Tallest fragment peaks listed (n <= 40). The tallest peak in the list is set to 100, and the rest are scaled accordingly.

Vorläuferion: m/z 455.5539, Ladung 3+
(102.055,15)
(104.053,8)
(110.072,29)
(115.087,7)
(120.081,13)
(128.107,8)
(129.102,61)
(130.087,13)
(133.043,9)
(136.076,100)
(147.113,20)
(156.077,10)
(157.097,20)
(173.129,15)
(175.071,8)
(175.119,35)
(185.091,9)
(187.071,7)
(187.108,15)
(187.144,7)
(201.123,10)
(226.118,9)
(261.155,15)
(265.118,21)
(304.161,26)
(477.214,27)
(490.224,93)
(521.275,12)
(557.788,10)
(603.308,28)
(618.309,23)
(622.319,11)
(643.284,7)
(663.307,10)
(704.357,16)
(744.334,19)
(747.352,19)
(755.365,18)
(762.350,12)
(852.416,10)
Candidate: KSTC[Carbamidomethyl]PSTLGEER
Estimated probability: 99%
Chemical formula: C54H93N17O22S | Theoretical neutral mass: 1363.6402 Da | Cleavages seen: 6 of 11 | Taxon: Mus musculus
Assigned peaks: immonium E (102.06) | immonium C(cam) (133.04) | y1 (175.12) | y2 (304.16) | b4 (477.21) | y4 (490.22) | y5 (603.31) | b6-H2O (643.28) | y6 (704.36) | b7-H2O (744.33) | b7 (762.35)

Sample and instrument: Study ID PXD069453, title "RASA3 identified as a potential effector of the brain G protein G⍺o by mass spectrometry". Derived from Mus musculus. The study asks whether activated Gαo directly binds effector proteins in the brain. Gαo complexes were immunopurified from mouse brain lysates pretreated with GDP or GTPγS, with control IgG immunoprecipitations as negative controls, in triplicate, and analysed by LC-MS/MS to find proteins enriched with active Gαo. Sample details: material: whole brain lysate immunoprecipitate; treatment: control IgG IP; extract: gel plug in-gel tryptic digest. The enzyme used for digestion was trypsin. The measurements were made on Q Exactive Plus.